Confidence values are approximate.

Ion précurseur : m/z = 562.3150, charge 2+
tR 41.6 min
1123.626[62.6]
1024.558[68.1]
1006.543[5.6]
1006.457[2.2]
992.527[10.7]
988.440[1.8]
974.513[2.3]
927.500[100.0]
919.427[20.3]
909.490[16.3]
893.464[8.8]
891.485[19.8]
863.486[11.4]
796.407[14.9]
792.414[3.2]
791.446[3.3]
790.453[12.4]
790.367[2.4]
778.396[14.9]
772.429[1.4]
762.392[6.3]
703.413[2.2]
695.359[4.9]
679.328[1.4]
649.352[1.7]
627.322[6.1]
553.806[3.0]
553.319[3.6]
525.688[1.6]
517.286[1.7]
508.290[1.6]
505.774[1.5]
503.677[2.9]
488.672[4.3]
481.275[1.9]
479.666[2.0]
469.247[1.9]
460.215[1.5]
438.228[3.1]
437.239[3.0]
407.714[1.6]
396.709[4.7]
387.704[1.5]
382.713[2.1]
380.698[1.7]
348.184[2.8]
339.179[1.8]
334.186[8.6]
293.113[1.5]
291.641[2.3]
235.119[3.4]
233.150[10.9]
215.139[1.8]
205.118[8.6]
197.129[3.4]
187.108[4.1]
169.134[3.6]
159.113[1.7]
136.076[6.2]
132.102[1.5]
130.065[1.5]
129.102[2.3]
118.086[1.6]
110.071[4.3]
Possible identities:
- VPHSRNSITL - confident
Modified residues: none
Theoretical neutral mass: 1122.6146 Da
Error: +0.8 ppm
Taxon: Homo sapiens
Stretches of unproven order: R5-S7
Fragment matches: 132.102 [y1]; 233.150 [y2]; 703.413 [y6]; 790.453 [y7]; 927.500 [y8]; 1024.558 [y9]; 197.129 [b2]; 334.186 [b3]; 778.396 [b7]; 891.485 [b8]; 992.527 [b9]; 215.139 [y2-H2O]; 772.429 [y7-H2O]; 909.490 [y8-H2O]; 1006.543 [y9-H2O]; 380.698 [b7-H2O(2+)]; 437.239 [b8-H2O(2+)]; 974.513 [b9-H2O]; 169.134 [a2]; 863.486 [a8]; 553.806 [prec-NH3(2+)]; 1123.626 [prec]; 235.119 [internal PH]; 679.328 [internal PHSRNS]; 110.071 [immonium H]

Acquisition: The biological material was derived from Homo sapiens. The sample: material: primary tumor tissue (colon); clinical group: colorectal adenocarcinoma; extract: HLA class I peptides (W6/32 immunoprecipitation). Data were acquired on peptides that had not been treated with a protease. Instrument of acquisition: Orbitrap Ascend.